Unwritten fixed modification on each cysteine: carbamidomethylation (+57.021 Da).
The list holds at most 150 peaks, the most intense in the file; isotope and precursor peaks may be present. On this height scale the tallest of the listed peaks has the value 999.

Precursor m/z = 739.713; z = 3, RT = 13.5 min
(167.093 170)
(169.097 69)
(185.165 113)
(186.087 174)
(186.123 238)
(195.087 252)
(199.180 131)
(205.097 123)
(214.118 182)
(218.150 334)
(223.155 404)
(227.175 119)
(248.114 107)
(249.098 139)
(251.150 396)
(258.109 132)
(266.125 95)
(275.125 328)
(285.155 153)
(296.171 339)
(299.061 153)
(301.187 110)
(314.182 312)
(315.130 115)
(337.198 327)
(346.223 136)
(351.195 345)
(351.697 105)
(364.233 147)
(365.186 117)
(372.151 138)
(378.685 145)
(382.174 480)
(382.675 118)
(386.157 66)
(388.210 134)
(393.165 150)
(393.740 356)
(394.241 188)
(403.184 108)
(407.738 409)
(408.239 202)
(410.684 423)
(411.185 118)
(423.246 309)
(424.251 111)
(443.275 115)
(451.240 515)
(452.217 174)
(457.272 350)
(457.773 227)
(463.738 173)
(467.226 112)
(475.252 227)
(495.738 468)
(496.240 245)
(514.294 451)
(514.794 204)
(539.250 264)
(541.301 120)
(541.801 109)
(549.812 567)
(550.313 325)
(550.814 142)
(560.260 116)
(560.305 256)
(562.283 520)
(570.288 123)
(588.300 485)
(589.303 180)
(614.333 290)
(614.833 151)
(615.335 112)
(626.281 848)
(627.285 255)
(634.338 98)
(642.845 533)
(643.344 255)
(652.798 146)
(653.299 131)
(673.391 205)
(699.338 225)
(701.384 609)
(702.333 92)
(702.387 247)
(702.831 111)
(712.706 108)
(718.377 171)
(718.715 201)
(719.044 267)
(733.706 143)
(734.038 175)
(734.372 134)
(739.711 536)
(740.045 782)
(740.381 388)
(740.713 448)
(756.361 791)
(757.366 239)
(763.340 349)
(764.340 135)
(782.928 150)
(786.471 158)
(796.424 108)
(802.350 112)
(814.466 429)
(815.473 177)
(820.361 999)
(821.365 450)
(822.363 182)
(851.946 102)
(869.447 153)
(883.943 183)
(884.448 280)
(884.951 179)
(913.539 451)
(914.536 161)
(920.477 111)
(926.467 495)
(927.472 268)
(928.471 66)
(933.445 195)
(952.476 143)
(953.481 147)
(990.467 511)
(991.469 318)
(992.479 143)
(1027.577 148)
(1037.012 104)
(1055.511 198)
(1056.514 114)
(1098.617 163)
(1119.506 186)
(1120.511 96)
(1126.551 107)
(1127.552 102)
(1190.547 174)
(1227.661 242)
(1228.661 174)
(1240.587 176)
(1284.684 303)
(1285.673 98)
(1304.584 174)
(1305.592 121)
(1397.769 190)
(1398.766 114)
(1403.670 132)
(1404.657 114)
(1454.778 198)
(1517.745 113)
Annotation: 218.150 -> y2 +AK | 365.186 -> y3 +M[+15.9949] | 452.217 -> y4 +S | 539.250 -> y5 +S | 626.281 -> y6 +S | 763.340 -> y7 +H | 382.174 -> y7^2+ | 820.361 -> y8 +G | 410.684 -> y8^2+ | 933.445 -> y9 +I | 467.226 -> y9^2+ | 990.467 -> y10 +G | 495.738 -> y10^2+ | 1119.506 -> y11 +E | 560.260 -> y11^2+ | 1190.547 -> y12 +A | 1304.584 -> y13 +N | 652.798 -> y13^2+ | 1403.670 -> y14 +V | 702.333 -> y14^2+ | 883.943 -> y17^2+ +HII | 952.476 -> y18^2+ +H | 186.123 -> b2 +GK | 314.182 -> b3 +Q | 451.240 -> b4 +H | 588.300 -> b5 +H | 701.384 -> b6 +I | 351.195 -> b6^2+ | 814.466 -> b7 +I | 407.738 -> b7^2+ | 913.539 -> b8 +V | 457.272 -> b8^2+ | 1027.577 -> b9 +N | 514.294 -> b9^2+ | 1098.617 -> b10 +A | 549.812 -> b10^2+ | 1227.661 -> b11 +E | 614.333 -> b11^2+ | 1284.684 -> b12 +G | 642.845 -> b12^2+ | 1397.769 -> b13 +I | 1454.778 -> b14 +G | 796.424 -> b15^2+ +H | 301.187 -> y3-CH4SO | 475.252 -> y5-CH4SO | 562.283 -> y6-CH4SO | 699.338 -> y7-CH4SO | 756.361 -> y8-CH4SO | 802.350 -> y8-H2O | 378.685 -> y8-CH4SO^2+ | 869.447 -> y9-CH4SO | 926.467 -> y10-CH4SO | 463.738 -> y10-CH4SO^2+ | 1055.511 -> y11-CH4SO | 1126.551 -> y12-CH4SO | 1240.587 -> y13-CH4SO | 851.946 -> y17-CH4SO^2+ | 920.477 -> y18-CH4SO^2+ | 169.097 -> b2-NH3 | 296.171 -> b3-H2O | 570.288 -> b5-H2O | 541.301 -> b10-NH3^2+ | 423.246 -> a4 | 560.305 -> a5 | 673.391 -> a6 | 786.471 -> a7 | 718.377 -> prec-CH4SO^3+ | 733.706 -> prec-H2O^3+ | 739.711 -> prec^3+ | 167.093 -> int(GH-CO) | 186.087 -> int(NA) | 195.087 -> int(GH) | 199.180 -> int(II-CO) | 214.118 -> int(VN) | 223.155 -> int(HI-CO) | 227.175 -> int(II) | 251.150 -> int(HI) | 258.109 -> int(AEG) | 266.125 -> int(QH) | 275.125 -> int(HH) | 285.155 -> int(VNA) | 315.130 -> int(NAE) | 364.233 -> int(HII) | 372.151 -> int(NAEG) | 388.210 -> int(HHI) | 403.184 -> int(QHH) | 351.697 -> b6^2+ iso1 | 382.675 -> y7^2+ iso1 | 408.239 -> b7^2+ iso1 | 411.185 -> y8^2+ iso1 | 424.251 -> a4 iso1 | 457.773 -> b8^2+ iso1 | 496.240 -> y10^2+ iso1 | 514.794 -> b9^2+ iso1 | 541.801 -> b10-NH3^2+ iso1 | 550.313 -> b10^2+ iso1 | 550.814 -> b10^2+ iso2 | 589.303 -> b5 iso1 | 614.833 -> b11^2+ iso1 | 615.335 -> b11^2+ iso2 | 627.285 -> y6 iso1 | 643.344 -> b12^2+ iso1 | 653.299 -> y13^2+ iso1 | 702.387 -> b6 iso1 | 702.831 -> y14^2+ iso1 | 718.715 -> prec-CH4SO^3+ iso1 | 719.044 -> prec-CH4SO^3+ iso2 | 734.038 -> prec-H2O^3+ iso1 | 734.372 -> prec-H2O^3+ iso2 | 740.045 -> prec^3+ iso1 | 740.381 -> prec^3+ iso2 | 740.713 -> prec^3+ iso3 | 757.366 -> y8-CH4SO iso1 | 764.340 -> y7 iso1 | 815.473 -> b7 iso1 | 821.365 -> y8 iso1 | 822.363 -> y8 iso2 | 884.448 -> y17^2+ iso1 | 884.951 -> y17^2+ iso2 | 914.536 -> b8 iso1 | 927.472 -> y10-CH4SO iso1 | 928.471 -> y10-CH4SO iso2 | 991.469 -> y10 iso1 | 992.479 -> y10 iso2 | 1056.514 -> y11-CH4SO iso1 | 1120.511 -> y11 iso1 | 1127.552 -> y12-CH4SO iso1 | 1228.661 -> b11 iso1 | 1305.592 -> y13 iso1 | 1398.766 -> b13 iso1
Proposed peptide: GKQHHIIVNAEGIGHSSSM[+15.9949]AK (99%)
Explained intensity: 92% | Cleavages seen: 18 of 20 | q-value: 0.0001 | Species: Roseburia intestinalis | Observed mass: 2216.117 Da | Order taken from the database: G1-K2, A20-K21

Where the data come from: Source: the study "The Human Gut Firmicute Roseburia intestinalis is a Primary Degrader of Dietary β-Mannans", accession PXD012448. Species of origin: Roseburia intestinalis L1-82. Sample conditions: strain: L1-82; genome: PRJNA30005; medium: YCFA with 0.5% glucose; time: mid-exponential phase. Digestion: trypsin. Which instrument and fragmentation? Q Exactive and HCD.